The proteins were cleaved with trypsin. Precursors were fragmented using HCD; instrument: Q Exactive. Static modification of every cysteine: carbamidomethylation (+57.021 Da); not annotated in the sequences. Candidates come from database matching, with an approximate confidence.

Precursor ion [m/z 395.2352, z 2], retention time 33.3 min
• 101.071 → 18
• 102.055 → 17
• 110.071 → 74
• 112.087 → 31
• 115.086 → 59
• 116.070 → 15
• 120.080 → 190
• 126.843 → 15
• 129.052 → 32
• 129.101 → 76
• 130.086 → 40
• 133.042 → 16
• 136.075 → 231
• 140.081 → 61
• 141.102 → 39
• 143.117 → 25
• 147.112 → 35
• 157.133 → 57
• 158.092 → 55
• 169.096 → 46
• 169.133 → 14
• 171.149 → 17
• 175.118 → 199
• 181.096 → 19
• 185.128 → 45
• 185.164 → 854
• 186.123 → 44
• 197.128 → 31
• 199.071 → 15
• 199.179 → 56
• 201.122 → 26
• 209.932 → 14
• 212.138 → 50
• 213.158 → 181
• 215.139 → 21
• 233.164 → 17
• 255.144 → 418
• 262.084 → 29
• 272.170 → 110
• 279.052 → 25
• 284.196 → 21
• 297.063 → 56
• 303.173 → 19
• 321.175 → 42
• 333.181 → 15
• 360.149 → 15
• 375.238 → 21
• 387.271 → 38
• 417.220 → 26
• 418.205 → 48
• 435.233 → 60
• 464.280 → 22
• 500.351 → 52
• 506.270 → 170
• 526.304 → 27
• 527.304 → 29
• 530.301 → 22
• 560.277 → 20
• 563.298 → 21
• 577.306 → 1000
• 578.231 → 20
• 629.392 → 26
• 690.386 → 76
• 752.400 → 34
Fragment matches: Imm-R-NH3 = 112.087, Imm-Y = 136.075, IA-CO internal = 157.133, y1-NH3 = 158.092, y1 = 175.118, IA internal = 185.128, a2 = 185.164, b2 = 213.158, y2-NH3 = 255.144, y2 = 272.170, b3 = 284.196, y3-H2O = 417.220, y3-NH3 = 418.205, y3 = 435.233, y4 = 506.270, y5-NH3 = 560.277, y5 = 577.306, y6 = 690.386
Sequence: VIAAYPR - 99%
Precursor mass error: +1.7 ppm
Explained intensity: 69%
Bonds covered: 6 of 6
Residues the ladder does not order: none